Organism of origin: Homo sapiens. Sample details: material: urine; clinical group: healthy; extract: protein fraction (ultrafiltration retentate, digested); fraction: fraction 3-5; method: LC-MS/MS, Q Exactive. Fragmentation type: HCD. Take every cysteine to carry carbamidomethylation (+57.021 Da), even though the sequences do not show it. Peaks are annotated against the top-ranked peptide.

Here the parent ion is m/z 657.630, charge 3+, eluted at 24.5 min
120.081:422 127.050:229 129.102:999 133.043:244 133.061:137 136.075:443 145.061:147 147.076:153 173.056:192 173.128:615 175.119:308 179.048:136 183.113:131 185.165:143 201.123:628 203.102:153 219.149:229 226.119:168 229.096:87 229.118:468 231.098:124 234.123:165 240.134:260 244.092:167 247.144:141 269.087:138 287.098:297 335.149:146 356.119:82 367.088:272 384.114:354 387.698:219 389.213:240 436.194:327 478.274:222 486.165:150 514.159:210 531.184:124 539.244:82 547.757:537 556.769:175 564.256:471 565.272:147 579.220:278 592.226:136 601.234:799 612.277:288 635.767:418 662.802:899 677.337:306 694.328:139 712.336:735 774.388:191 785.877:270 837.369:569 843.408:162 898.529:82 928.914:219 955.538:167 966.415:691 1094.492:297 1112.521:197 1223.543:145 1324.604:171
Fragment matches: 662.80 y10^2, 712.34 y11^2, 966.42 y7, 201.12 internal-VT, 173.13 internal-VT-CO, 837.37 y6, 547.76 y8^2, 564.26 y4, 120.08 F immonium, 384.11 b4-NH3, 436.19 y3, 175.12 y1, 677.34 y5, 287.10 b3, 612.28 y9^2, 785.88 y12^2, 133.04 C(cam) immonium, 219.15 internal-FV-CO, 173.06 b2, 1324.60 y10, 203.10 internal-TE-CO, 145.06 a2, 335.15 y2, 1223.54 y9, 247.14 internal-FV, 269.09 b3-H2O, 183.11 internal-VT-H2O, 231.10 internal-TE, 531.18 b5-NH3, 539.24 y8-NH3^2
Best candidate: N(+0.98)GNNFVTEKECLQTCR
Reliability: medium
Alternative assignments: NGN(+0.98)NFVTEKECLQTCR, very low
Protein match: Protein AMBP (AMBP, P02760)
Organism: Homo sapiens